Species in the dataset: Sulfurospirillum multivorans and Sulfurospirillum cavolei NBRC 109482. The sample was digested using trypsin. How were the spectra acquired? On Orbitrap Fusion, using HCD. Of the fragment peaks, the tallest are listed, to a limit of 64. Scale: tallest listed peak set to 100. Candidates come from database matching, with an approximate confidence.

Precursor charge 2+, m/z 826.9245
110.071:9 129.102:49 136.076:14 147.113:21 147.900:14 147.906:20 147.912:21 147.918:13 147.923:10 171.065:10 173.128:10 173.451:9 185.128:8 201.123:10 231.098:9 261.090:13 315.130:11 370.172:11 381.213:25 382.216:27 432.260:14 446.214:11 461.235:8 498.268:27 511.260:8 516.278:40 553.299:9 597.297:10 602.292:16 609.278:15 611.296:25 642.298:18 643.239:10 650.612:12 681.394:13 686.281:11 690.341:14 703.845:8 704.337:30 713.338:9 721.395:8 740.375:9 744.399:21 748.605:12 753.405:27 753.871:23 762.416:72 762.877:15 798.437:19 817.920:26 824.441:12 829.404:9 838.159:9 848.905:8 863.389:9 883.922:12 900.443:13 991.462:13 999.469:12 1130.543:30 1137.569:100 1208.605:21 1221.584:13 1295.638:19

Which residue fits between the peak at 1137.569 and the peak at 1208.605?
With a residue mass of 71.037, alanine (A) matches the gap of 71.036.

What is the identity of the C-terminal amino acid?
Lysine, symbol K.

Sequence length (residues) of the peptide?
Residues: 15.

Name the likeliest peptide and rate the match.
{"KTQSAPSEAPSHWVK": "very high"}

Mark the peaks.
- 147.113: y1
- 432.260: y3
- 753.405: y6
- 824.441: y7
- 1137.569: y10
- 1208.605: y11
- 1295.638: y12
- 762.877: y14 2+
- 516.278: b5
- 829.404: b8
- 900.443: b9
- 1221.584: b12
- 611.296: b12 2+
- 704.337: b13 2+
- 753.871: b14 2+
- 129.102: y1-H2O
- 703.845: y13-NH3 2+
- 498.268: b5-H2O
- 602.292: b12-H2O 2+
- 817.920: precursor-H2O 2+
- 110.071: H immonium

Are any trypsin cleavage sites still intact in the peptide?
1, C-terminal to K1.

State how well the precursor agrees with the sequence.
With a calculated m/z of 826.9232, the error comes to +1.6 ppm.

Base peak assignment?
m/z 1137.569 is labelled y10, which refers to the last 10 residues (PSEAPSHWVK), charge 1+.